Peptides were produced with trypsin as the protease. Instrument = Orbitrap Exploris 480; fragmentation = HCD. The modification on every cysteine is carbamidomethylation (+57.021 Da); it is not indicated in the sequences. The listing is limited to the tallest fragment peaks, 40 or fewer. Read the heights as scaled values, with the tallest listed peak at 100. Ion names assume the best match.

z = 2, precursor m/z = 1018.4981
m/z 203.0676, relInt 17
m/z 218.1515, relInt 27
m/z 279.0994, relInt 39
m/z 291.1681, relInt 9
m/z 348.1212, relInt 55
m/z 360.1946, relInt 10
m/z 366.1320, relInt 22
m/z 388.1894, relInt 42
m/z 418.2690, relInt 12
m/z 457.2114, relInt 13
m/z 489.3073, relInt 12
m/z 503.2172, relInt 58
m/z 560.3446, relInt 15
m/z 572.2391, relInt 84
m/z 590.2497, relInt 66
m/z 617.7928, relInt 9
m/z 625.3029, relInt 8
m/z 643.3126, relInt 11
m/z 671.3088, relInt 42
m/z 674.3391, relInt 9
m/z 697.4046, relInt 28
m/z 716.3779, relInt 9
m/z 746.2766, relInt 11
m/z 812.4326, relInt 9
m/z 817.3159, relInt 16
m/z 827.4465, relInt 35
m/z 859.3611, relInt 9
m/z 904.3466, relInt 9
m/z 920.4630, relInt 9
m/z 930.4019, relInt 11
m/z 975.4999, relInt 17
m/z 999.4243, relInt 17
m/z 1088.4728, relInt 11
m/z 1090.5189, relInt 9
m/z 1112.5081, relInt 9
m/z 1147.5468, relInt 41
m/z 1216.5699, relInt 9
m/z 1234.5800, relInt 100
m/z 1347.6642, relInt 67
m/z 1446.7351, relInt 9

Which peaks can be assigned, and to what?
203.0676 = int DS, 218.1515 = y2+, 279.0994 = int YD, 348.1212 = int YDS-H2O, 360.1946 = a3+, 366.1320 = int YDS, 388.1894 = b3+, 418.2690 = y4+, 489.3073 = y5+, 503.2172 = b4+, 560.3446 = y6+, 572.2391 = b5-H2O+, 590.2497 = b5+, 617.7928 = y12++, 671.3088 = b6-H2O+, 674.3391 = y13++, 697.4046 = y7+, 812.4326 = y8+, 975.4999 = y9+, 1090.5189 = y10+, 1147.5468 = y11+, 1216.5699 = y12-H2O+, 1234.5800 = y12+, 1347.6642 = y13+, 1446.7351 = y14+

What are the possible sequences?
- (pyro)-QLYDSVISGDYDHAASIAK (90%)

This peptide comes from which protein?
30K protein 24 (101735775, H9B457), residues 23 to 41.

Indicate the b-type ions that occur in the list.
b3, b4 and b5.

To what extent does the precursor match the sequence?
The calculated value is m/z 1018.4840, and the resulting error is +13.8 ppm.